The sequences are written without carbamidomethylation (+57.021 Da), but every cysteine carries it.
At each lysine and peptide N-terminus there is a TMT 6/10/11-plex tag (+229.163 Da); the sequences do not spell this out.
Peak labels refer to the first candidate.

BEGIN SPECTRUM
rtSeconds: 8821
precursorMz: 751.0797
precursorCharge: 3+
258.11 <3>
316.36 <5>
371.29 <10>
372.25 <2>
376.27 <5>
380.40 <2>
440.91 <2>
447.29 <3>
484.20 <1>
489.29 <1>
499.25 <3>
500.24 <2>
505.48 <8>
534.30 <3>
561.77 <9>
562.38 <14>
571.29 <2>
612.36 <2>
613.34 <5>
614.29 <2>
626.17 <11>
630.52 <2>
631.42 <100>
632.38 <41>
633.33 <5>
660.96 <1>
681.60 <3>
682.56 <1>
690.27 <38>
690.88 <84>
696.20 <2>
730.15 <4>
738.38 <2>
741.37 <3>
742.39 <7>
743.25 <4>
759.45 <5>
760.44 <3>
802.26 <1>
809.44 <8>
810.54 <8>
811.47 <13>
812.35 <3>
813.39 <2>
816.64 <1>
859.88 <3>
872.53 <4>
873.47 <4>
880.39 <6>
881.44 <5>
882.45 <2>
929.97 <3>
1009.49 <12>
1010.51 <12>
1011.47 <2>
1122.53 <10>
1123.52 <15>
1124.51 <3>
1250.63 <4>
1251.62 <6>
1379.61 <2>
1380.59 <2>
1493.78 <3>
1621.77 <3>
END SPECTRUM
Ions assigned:
631.42 y4+
632.38 y4+ iso1
690.27 b10++
1009.49 b7+
626.17 b9++
1122.53 b8+
561.77 b8++
809.44 b5+
742.39 y5-NH3+
880.39 b6+
376.27 y1+
316.36 y4++
759.45 y5+
872.53 y6+
1250.63 b9+
743.25 y5-NH3+ iso1
534.30 y3+
447.29 y2+
741.37 y5-H2O+
380.40 y5++
1379.61 b10+
Candidates:
  YSDTIAELQELQPSAK (confidence 0.99)
Mods: only the fixed ones
Elemental formula: C94[13C]8H165N21[15N]2O33
Precursor mass error: +1.0 ppm
Explained intensity: 52%
Backbone bonds with an ion: 11 of 15
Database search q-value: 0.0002
Source protein: Citron Rho-interacting kinase (CIT, O14578)
Residues: 80-95
Observed mass: 2250.217 Da
Residues the ladder does not order: Y1-I5

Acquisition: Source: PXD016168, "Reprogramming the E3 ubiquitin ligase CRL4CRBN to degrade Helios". This sample is of Homo sapiens origin. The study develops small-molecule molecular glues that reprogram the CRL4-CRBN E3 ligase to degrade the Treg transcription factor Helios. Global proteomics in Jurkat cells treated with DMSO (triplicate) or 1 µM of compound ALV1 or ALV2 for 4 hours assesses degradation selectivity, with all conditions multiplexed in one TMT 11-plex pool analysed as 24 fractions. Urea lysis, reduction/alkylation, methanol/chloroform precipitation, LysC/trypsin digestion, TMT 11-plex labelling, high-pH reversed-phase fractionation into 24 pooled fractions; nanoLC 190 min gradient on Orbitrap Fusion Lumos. Experimental condition: run type: fraction series; strain: Jurkat; material: cells; health: T-cell acute lymphoblastic leukemia cell line; time: 4 hours; tmt channels: vehicle (DMSO) x3, ALV1 1 µM, ALV2 1 µM; fraction: 4. Digestion was done with trypsin. MS instrument: Orbitrap Fusion Lumos | fragmentation: CID. Low-resolution MS/MS; allow 0.5 m/z on fragment masses.